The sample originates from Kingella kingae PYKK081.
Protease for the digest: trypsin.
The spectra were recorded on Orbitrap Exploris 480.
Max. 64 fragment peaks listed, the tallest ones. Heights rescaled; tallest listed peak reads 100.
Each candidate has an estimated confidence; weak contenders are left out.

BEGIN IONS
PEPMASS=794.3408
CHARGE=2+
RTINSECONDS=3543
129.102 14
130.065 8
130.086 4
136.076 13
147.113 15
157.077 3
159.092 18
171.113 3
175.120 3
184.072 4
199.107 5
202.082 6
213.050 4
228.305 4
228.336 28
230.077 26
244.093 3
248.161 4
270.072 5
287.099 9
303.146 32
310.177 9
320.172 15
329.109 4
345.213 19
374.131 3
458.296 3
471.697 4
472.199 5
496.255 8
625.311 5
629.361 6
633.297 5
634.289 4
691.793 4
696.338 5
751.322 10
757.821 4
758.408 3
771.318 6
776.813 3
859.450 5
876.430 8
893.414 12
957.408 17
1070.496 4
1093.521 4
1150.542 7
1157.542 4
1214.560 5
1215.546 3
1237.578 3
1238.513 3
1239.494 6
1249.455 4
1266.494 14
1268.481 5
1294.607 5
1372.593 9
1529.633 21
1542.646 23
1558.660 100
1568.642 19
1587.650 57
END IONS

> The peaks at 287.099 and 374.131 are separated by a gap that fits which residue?
Gap: 87.032 | Match: serine (S) | Residue mass: 87.032

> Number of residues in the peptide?
14 residues in total.

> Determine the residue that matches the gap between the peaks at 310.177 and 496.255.
The residue mass of tryptophan (W) is 186.079, which matches the gap of 186.078.

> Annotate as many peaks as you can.
147.11 [y1+] | 310.18 [y2+] | 496.26 [y3+] | 696.34 [y5+] | 957.41 [y7+] | 1070.50 [y8+] | 1157.54 [y9+] | 1214.56 [y10+] | 230.08 [b2+] | 287.10 [b3+] | 374.13 [b4+] | 129.10 [y1-H2O+] | 130.09 [y1-NH3+] | 893.41 [y7-CH4SO+] | 1237.58 [y11-CH4SO+] | 1294.61 [y12-CH4SO+] | 213.05 [b2-NH3+] | 270.07 [b3-NH3+] | 202.08 [a2+] | 136.08 [immonium Y] | 159.09 [immonium W]

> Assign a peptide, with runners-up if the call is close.
NDGSGSINM[+15.9949]AEWYK - 0.99

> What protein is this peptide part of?
Cytolysin RtxA (rtxA, A1YKW7), residues 836 to 849; number of other genes with the same peptide: 1.